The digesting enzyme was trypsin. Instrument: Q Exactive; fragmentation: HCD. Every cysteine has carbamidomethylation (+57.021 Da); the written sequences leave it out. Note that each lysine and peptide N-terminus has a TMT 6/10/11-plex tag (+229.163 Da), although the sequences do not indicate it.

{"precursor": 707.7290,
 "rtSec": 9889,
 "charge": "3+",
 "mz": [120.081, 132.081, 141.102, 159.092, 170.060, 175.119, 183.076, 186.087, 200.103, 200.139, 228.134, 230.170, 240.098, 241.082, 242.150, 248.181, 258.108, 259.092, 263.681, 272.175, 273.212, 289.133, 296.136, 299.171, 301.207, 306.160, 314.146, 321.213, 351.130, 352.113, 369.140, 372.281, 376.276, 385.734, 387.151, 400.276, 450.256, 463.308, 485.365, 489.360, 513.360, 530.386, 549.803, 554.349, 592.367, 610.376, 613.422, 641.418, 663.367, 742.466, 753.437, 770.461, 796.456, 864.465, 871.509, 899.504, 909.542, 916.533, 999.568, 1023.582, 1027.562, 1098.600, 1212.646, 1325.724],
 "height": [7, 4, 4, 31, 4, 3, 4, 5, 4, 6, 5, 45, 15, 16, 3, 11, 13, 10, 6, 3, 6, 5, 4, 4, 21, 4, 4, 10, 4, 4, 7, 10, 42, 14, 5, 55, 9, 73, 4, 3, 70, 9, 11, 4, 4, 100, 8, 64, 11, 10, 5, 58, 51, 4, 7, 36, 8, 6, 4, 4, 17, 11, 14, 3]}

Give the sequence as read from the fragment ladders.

Precursor neutral mass is 2120.165 Da (m/z 707.7290, charge state 3+).

y ladder as read from the C-terminus, with water plus a proton (19.018) as the base:
y1 376.276: +357.258 = K(+229.16)
y2 463.308: +87.032 = S
y3 610.376: +147.068 = F
y4 796.456: +186.080 = W
y5 909.542: +113.086 = L/I
y6 1023.582: +114.040 = N
MH+ exceeds the last y ion by 1097.59, corresponding to a gap of unknown composition

b series, N-terminal residue first, counted from a proton (1.007):
b1 301.207: +300.200 = A with the terminal +229.16
b2 400.276: +99.069 = V
b3 513.360: +113.084 = L/I
b4 641.418: +128.058 = Q
b5 770.461: +129.043 = E
b6 899.504: +129.043 = E
b7 1027.562: +128.058 = Q
b8 1098.600: +71.038 = A
b9 1212.646: +114.046 = N
b10 1325.724: +113.078 = L/I

The peptide assignment is AVLQEEQANLWFSK, for which the calculated mass is 2120.167 Da. The mass differences alone cannot distinguish L from I.

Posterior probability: 0.99
Explained peaks: immonium F = 120.08; immonium W = 159.09; int. AN = 186.09; int. QA = 200.10; int. NL-28 = 200.14; int. NL = 228.13; tag ion = 230.17; int. QE-18 = 240.10; int. EE-18 = 241.08; int. LQ = 242.15; int. QE = 258.11; int. EE = 259.09; a1 = 273.21; int. ANL = 299.17; b1 = 301.21; int. QAN = 314.15; int. QEE-18 = 369.14; a2 = 372.28; y1 = 376.28; int. QEE = 387.15; b2 = 400.28; y2 = 463.31; a3 = 485.37; b3 = 513.36; y3-18 = 592.37; y3 = 610.38; a4 = 613.42; b4 = 641.42; a5 = 742.47; b5-17 = 753.44; b5 = 770.46; y4 = 796.46; a6 = 871.51; b6 = 899.50; y5 = 909.54; a7 = 999.57; y6 = 1023.58; b7 = 1027.56; b8 = 1098.60; b9 = 1212.65; b10 = 1325.72